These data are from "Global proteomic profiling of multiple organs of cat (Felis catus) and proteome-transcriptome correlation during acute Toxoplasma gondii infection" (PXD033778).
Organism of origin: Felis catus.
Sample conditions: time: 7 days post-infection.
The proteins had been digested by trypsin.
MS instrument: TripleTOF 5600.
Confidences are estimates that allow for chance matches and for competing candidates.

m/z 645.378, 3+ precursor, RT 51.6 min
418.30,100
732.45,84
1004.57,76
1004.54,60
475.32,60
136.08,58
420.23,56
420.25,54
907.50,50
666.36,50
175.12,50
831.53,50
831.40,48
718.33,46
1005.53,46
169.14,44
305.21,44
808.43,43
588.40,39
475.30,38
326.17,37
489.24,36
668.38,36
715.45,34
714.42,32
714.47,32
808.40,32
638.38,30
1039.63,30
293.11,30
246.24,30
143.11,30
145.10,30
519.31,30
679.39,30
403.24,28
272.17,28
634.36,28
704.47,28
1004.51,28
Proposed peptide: (itraq8)-LGLGSVVPVEYLLDR, probability 0.99
Modified residues: an iTRAQ 8-plex tag on the N-terminus | Explained intensity: 47% | Source protein: Lysine-specific demethylase (KDM3B, A0ABI7YNK4)
What each peak is: 136.08 [immonium Y]; 175.12 [y1]; 305.21 [whole tag]; 326.17 [int. PVE]; 403.24 [y3]; 418.30 [b1]; 475.32 [b2]; 489.24 [int. PVEY]; 588.40 [b3]; 679.39 [y5]; 704.47 [a5]; 732.45 [b5]; 808.43 [y6]; 831.53 [b6]; 907.50 [y7]; 1004.54 [y8]